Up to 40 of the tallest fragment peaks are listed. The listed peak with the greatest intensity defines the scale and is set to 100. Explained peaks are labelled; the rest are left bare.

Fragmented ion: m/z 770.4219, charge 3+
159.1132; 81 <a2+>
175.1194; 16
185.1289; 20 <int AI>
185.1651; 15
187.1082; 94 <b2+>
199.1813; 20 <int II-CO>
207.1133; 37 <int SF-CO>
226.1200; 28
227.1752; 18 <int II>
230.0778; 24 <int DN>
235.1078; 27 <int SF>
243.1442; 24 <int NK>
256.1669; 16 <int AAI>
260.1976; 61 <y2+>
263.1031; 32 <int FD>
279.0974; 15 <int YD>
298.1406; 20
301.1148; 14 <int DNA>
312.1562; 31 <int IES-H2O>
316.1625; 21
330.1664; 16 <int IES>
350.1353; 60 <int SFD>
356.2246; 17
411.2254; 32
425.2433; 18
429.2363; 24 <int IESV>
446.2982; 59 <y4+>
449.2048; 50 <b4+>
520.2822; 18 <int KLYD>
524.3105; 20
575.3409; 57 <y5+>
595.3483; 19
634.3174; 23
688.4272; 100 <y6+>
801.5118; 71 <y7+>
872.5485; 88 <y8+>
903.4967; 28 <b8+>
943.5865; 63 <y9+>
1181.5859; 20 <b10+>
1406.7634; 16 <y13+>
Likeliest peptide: VSFDVNKLYDNAAAIIESVIK
Estimated confidence: 99%
Modifications: none
Formula: C105H169N25O33
Calculated monoisotopic mass: 2308.2315 Da
Precursor mass error: +5.4 ppm
Share of listed intensity explained: 84%
Cleavages seen: 11 of 20
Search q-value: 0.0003
Protein: Large ribosomal subunit protein uL1 (rplA, A0A0K2G9K8)
Protein positions: 174-194
Order not shown by the fragments: V1-S2, F3-D4, V5-L8, Y9-D10, N11-A12, S18-V19, I20-K21

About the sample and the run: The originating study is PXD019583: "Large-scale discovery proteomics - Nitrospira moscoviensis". Biological source: Nitrospira moscoviensis. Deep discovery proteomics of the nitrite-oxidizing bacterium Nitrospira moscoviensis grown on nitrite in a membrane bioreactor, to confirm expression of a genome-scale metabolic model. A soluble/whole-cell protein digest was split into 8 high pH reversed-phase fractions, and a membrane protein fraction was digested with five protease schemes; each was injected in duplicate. Experimental condition: strain: M-1; genome: NZ_CP011801.1; material: cells; medium: NOB mineral salts medium with nitrite; setting: membrane bioreactor, steady state; extract: membrane protein fraction (DDM solubilised). The digest was prepared with trypsin. Which instrument? Q Exactive.